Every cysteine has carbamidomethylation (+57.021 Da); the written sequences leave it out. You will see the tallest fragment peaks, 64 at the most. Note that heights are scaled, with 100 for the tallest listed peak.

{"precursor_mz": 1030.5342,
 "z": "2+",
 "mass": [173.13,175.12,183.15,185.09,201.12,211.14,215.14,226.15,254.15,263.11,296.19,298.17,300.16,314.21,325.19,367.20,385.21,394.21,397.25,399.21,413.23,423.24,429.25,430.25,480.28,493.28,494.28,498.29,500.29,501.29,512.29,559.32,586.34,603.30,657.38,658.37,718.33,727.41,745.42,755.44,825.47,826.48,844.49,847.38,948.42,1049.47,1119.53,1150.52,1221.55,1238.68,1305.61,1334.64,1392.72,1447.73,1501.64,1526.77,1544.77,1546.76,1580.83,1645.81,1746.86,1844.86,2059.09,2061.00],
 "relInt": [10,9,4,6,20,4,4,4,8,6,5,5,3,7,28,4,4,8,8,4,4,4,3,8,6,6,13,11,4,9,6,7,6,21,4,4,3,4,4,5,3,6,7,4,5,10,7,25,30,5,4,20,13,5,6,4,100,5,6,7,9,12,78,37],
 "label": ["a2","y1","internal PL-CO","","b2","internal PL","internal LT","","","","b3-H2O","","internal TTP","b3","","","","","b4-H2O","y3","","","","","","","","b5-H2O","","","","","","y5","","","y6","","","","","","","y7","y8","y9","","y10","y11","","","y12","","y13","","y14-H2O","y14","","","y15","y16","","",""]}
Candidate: TVLTTPLLATTTEDGFSHR
Certainty: very high
Molecular formula: C90H146N24O31
Theoretical neutral mass: 2059.0586 Da
Explained intensity: 48%
Protein match: SpoOJ or ParA or ParB or repB family protein (SRIMR7_32205, A0ABY3ZAM0)
Protein positions: 164-182
Precursor neutral mass: 2059.054 Da

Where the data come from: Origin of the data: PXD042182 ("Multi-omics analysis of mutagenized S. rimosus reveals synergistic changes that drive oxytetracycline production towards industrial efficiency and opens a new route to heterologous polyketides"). The sample is from Streptomyces rimosus subsp. rimosus. Conditions of this sample: material: cells. The proteins underwent trypsin digestion. Instrument used: Q Exactive HF. Fragment peaks have been charge-reduced to 1+ wherever their charge could be determined.